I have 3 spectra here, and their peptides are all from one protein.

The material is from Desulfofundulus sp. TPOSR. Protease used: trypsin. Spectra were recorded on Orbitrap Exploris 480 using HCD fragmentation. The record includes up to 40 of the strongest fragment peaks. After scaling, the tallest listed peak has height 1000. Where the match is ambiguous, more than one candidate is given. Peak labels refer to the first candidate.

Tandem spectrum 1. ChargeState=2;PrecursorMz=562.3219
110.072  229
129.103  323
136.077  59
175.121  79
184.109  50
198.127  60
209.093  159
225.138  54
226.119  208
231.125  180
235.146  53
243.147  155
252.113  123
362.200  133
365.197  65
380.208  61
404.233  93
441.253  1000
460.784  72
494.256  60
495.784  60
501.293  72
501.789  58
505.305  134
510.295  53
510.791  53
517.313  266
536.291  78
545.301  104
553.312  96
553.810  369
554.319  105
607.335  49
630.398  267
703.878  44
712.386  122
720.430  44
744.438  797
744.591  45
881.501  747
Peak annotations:
441.253	y8^2
744.438	y7
881.501	y8
553.810	p-17^2
630.398	y6
517.313	y5
110.072	H immonium
226.119	b2-17
243.147	b2
505.305	y9^2
362.200	b3-18
252.113	HN internal
553.312	p-18^2
404.233	y4
175.121	y1
365.197	HNI internal
380.208	b3
494.256	b4
225.138	b2-18
607.335	b5
720.430	b6
Candidates:
- NKHNIIASAR 99%

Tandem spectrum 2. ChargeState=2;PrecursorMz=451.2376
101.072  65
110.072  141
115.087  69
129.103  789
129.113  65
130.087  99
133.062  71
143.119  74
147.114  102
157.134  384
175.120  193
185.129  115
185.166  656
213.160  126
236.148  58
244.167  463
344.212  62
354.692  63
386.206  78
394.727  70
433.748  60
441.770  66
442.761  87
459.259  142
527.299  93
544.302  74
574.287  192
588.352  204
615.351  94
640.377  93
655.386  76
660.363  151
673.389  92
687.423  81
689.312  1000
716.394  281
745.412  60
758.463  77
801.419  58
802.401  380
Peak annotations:
689.312	y6
129.103	y1-18
185.166	a2
244.167	y2
802.401	y7
574.287	y5
459.259	y4
213.160	b2
147.114	y1
130.087	y1-17
101.072	Q immonium
Candidates:
- VLDDSQPK 99%

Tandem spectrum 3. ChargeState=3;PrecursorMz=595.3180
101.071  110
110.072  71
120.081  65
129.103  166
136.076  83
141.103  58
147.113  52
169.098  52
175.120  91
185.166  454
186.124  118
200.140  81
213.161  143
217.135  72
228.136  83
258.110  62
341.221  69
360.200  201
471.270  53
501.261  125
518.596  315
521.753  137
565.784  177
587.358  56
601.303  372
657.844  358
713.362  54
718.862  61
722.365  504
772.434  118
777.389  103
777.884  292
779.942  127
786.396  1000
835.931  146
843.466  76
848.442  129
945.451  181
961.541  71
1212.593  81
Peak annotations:
786.396	y14^2
722.365	y13^2
185.166	a2
601.303	y11^2
657.844	y12^2
777.884	y14-17^2
360.200	y3
565.784	y10^2
835.931	y15^2
213.161	b2
501.261	y9^2
101.071	Q immonium
777.389	y14-18^2
175.120	y1
228.136	VQ internal
200.140	VQ-28 internal
341.221	b3
258.110	QE internal
713.362	y13-18^2
Candidates:
- LVQELAEAERIGDQGR 99%

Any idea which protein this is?
DNA primase (dnaG, A0A1M6A5H1, Desulfofundulus thermosubterraneus).

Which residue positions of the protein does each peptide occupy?
VLDDSQPK (222-229), NKHNIIASAR (442-451), LVQELAEAERIGDQGR (555-570).

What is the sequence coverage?
34 of 603 residues covered (6%).